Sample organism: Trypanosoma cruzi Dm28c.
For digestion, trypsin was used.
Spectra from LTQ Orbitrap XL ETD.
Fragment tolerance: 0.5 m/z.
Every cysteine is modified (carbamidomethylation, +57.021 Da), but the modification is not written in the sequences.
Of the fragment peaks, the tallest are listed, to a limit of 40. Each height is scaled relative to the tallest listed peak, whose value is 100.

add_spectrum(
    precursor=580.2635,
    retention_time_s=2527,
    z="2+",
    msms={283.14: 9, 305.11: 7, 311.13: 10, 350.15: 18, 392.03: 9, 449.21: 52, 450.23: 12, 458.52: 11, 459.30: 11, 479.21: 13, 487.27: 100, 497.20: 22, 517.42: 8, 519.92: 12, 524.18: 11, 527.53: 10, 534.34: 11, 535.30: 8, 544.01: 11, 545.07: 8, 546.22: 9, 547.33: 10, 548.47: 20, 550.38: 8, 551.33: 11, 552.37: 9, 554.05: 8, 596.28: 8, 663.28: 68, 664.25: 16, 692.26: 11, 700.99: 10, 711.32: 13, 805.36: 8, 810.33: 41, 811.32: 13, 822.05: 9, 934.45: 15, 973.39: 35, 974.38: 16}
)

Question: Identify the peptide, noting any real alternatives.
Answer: SVYFVDGGCR
How sure: confident, 99%

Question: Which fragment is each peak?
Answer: y3 392.03 | y4 449.21 | y6 663.28 | y7 810.33 | y8 973.39 | y8++ 487.27 | b3 350.15 | b4 497.20 | b5 596.28 | b6 711.32 | y5-H2O 546.22 | b4-H2O 479.21 | y4 M+1 450.23 | y6 M+1 664.25 | y7 M+1 811.32 | y8 M+1 974.38

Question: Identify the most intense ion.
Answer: The ion observed at m/z 487.27 is y8++. It represents the last 8 residues (YFVDGGCR), charge 2+.

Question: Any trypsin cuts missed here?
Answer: None were missed.

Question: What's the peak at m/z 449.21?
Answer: The signal at m/z 449.21 corresponds to y4, namely the last 4 residues (GGCR), charge 1+.

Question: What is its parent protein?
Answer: Prohibitin (TCDM_03718, V5DJR3), residues 47 to 56.